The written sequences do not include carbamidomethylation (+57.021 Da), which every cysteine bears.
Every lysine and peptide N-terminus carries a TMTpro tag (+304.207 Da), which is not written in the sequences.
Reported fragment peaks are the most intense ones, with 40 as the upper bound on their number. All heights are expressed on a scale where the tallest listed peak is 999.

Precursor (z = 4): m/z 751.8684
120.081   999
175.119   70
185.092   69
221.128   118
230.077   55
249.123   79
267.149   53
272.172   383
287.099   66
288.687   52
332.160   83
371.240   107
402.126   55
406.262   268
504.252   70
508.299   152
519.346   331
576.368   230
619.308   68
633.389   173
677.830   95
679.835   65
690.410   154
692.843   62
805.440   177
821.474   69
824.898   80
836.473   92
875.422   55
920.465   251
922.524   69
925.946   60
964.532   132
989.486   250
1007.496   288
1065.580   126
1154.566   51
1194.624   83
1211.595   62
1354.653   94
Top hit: SGR[Dimethyl]GGNFGFGDSRGGGGNFGPGPGSNFR 35%
Measured neutral mass: 3003.444 Da
Fragment ions:
175.119,y1
633.389,b3
690.410,b4
1065.580,b8
692.843,b11^2+
619.308,b17^3+
1194.624,b9-18
120.081,imm(F)

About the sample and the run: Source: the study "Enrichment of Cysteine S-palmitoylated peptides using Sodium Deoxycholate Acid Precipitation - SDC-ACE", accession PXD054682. The study covers Acyrthosiphon pisum and Mus musculus. Experimental condition: material: tissue membrane protein fraction (pooled TMT mix of six tissues); tmt channels: kidney, heart, brain, liver, brown adipose tissue, white adipose tissue (2 replicates each), tissue mixture; extract: SDC-ACE enriched de-palmitoylated peptides; method: TMTpro labelling, high pH RP fractionation, Orbitrap Exploris 480, HCD; fraction: high pH fraction 04. Proteins were proteolysed with trypsin. Tandem mass spectra were obtained by HCD.